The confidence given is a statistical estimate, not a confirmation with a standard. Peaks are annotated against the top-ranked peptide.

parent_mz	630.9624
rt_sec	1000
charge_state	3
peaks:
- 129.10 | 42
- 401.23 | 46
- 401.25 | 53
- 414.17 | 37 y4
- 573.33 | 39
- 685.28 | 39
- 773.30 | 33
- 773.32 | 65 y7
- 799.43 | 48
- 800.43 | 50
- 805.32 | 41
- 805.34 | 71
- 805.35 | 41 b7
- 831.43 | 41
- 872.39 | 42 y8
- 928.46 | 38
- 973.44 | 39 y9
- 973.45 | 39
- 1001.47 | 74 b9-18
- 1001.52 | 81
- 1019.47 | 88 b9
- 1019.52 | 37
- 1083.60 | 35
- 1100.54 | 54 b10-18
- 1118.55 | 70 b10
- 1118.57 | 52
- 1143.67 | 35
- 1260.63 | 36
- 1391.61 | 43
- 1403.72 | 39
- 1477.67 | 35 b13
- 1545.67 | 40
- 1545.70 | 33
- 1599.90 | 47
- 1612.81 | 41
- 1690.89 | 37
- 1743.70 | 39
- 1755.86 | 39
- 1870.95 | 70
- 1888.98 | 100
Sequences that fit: {"M(ox)RPSTDTITVMVENSHG": 0.90}
Modified residues: oxidation on M1
Molecular formula: C76H127N23O29S2
Precursor error: +2.2 ppm
Matched intensity: 28%
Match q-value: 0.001
Order taken from the database: M1-T7, M11-E13, N14-G17

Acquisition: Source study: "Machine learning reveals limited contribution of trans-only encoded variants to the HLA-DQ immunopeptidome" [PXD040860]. Sample from Homo sapiens. The sample: run type: fraction series; strain: IHW09052; material: HLA-homozygous B lymphoblastoid cells; medium: RPMI with 15% fetal bovine serum and sodium pyruvate; extract: HLA-DQ-bound peptides (SPVL3 antibody affinity eluate); fraction: RP-HPLC fraction 21. Sample preparation did not include digestion with a protease. Data acquired on TripleTOF 5600.